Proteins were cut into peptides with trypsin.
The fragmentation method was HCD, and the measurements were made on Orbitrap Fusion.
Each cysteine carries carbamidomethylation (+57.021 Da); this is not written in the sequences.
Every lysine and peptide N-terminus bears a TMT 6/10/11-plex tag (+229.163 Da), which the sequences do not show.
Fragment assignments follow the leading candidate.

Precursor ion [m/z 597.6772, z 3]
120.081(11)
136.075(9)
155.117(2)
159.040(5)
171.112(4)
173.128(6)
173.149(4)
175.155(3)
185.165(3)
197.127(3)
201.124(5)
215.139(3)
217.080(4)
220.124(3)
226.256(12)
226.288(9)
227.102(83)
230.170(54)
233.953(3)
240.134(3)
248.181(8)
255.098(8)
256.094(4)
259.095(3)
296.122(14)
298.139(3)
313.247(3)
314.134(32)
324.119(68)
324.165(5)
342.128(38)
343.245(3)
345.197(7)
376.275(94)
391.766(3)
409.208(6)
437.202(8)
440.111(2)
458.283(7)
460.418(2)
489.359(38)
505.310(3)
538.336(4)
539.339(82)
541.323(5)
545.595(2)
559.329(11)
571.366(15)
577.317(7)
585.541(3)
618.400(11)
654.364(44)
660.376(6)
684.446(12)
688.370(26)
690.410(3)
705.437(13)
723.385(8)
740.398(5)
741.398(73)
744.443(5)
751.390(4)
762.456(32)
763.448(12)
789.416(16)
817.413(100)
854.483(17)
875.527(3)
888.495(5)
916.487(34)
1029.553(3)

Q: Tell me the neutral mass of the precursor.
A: First m/z − 1.00728, then × 3: 1790.010 Da.

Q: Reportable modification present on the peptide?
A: No reportable modification.

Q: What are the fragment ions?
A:
* 230.170 = intact tag
* 345.197 = b1
* 376.275 = y1
* 458.283 = b2
* 489.359 = y2
* 541.323 = b3-H2O
* 559.329 = b3
* 618.400 = y3
* 660.376 = a4
* 688.370 = b4
* 705.437 = y4
* 744.443 = y5-H2O
* 762.456 = y5
* 789.416 = a5
* 817.413 = b5
* 916.487 = b6

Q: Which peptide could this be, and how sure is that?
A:
  DLTEEVIGSELK - 99%

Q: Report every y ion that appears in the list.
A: y1, y2, y3, y4 and y5.

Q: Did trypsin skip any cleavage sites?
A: None were missed.

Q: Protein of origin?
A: Sialidase-3 (NEU3, Q9UQ49), residues 143 to 154.